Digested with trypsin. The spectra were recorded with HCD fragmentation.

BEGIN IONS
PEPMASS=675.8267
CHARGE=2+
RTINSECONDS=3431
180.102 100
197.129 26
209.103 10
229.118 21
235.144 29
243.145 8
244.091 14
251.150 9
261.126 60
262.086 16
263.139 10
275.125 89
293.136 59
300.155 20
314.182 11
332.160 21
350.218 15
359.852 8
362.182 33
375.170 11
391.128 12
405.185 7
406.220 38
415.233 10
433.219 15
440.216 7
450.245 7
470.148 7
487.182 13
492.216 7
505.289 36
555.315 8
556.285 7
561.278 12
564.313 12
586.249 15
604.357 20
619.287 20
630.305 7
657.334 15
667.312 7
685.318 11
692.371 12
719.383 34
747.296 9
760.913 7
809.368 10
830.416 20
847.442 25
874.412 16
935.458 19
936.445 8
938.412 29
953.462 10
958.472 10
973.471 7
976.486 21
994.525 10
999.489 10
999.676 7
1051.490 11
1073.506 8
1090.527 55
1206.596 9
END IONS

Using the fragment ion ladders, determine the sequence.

The 2+ precursor at m/z 675.8267 corresponds to a neutral mass of 1349.639 Da.

y ladder as read from the C-terminus, with water plus a proton (19.018) as the base:
y2 293.136: +274.118 = tentatively H + H
y3 406.220: +113.084 = L/I
y4 505.289: +99.069 = V
y5 604.357: +99.068 = V
y6 719.383: +115.026 = D
y7 847.442: +128.059 = Q
y8 976.486: +129.044 = E
y9 1090.527: +114.041 = N
From the last y ion up to MH+: 260.12 = possibly L/I + M(+15.99), or P + Y

The b series goes from the N-terminus, and its starting value is a proton (1.007):
b2 261.126: +260.119 = possibly L/I + M(+15.99), or P + Y
b3 375.170: +114.044 = N
b ion 747.296: +372.126 = residues left unassigned

Result: [260.119 Da]NEQDVVL[274.118 Da], incomplete where a mass is shown. Read L as L or I.

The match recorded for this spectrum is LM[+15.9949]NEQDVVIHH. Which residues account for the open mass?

- LM[+15.9949]: calculated 260.119, observed 260.119
- HH: calculated 274.118, observed 274.118
Peptide mass: 1349.640 Da (calculated).

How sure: 99%
Peak labels:
293.136,y(2)
406.220,y(3)
505.289,y(4)
604.357,y(5)
719.383,y(6)
847.442,y(7)
976.486,y(8)
1090.527,y(9)
619.287,y(10)++
261.126,b(2)
375.170,b(3)
747.296,b(6)
275.125,y(2)-H2O
830.416,y(7)-NH3
958.472,y(8)-H2O
1073.506,y(9)-NH3
197.129,b(2)-CH4SO
440.216,b(4)-CH4SO
487.182,b(4)-NH3
994.525,b(9)-CH4SO
667.312,precursor-NH3++
350.218,internal VIH
391.128,internal M[+15.9949]NE